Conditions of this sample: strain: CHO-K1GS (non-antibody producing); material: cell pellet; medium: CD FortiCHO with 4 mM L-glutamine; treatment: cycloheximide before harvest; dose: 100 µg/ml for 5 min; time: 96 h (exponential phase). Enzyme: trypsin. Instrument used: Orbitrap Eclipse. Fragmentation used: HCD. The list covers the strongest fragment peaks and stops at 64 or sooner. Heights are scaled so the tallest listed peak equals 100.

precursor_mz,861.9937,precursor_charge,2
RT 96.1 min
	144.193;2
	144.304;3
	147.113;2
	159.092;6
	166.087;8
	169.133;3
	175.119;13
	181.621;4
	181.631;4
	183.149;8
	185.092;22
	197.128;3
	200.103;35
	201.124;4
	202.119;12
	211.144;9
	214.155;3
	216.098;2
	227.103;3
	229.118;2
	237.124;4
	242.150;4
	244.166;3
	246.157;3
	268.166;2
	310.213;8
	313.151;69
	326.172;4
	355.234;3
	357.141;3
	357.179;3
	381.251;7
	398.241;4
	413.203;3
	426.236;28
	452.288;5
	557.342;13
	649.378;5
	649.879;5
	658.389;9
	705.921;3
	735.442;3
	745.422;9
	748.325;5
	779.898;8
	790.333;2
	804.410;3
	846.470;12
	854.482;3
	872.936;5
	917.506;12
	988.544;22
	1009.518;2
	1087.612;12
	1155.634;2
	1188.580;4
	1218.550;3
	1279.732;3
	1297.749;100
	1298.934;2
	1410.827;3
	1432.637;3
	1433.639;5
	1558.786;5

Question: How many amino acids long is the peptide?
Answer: The peptide is 17 residues long.

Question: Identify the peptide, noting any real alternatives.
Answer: (ac)-AAQIPIVAATSTPTIAR - very high, 99%

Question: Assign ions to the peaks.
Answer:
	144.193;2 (?)
	144.304;3 (?)
	147.113;2 (?)
	159.092;6 (?)
	166.087;8 (?)
	169.133;3 (?)
	175.119;13 (y1)
	181.621;4 (?)
	181.631;4 (?)
	183.149;8 (int IP-CO)
	185.092;22 (b2)
	197.128;3 (?)
	200.103;35 (int AQ)
	201.124;4 (?)
	202.119;12 (?)
	211.144;9 (int IP)
	214.155;3 (int QI-CO)
	216.098;2 (?)
	227.103;3 (?)
	229.118;2 (?)
	237.124;4 (?)
	242.150;4 (int QI)
	244.166;3 (?)
	246.157;3 (y2)
	268.166;2 (?)
	310.213;8 (int PIV)
	313.151;69 (b3)
	326.172;4 (?)
	355.234;3 (int IVAA)
	357.141;3 (?)
	357.179;3 (?)
	381.251;7 (int PIVA)
	398.241;4 (a4)
	413.203;3 (?)
	426.236;28 (b4)
	452.288;5 (int QIPI)
	557.342;13 (y5)
	649.378;5 (y13++)
	649.879;5 (y13++ iso1)
	658.389;9 (y6)
	705.921;3 (y14++)
	735.442;3 (b7)
	745.422;9 (y7)
	748.325;5 (?)
	779.898;8 (?)
	790.333;2 (?)
	804.410;3 (?)
	846.470;12 (y8)
	854.482;3 (?)
	872.936;5 (?)
	917.506;12 (y9)
	988.544;22 (y10)
	1009.518;2 (?)
	1087.612;12 (y11)
	1155.634;2 (?)
	1188.580;4 (?)
	1218.550;3 (?)
	1279.732;3 (y13-H2O)
	1297.749;100 (y13)
	1298.934;2 (?)
	1410.827;3 (y14)
	1432.637;3 (?)
	1433.639;5 (?)
	1558.786;5 (?)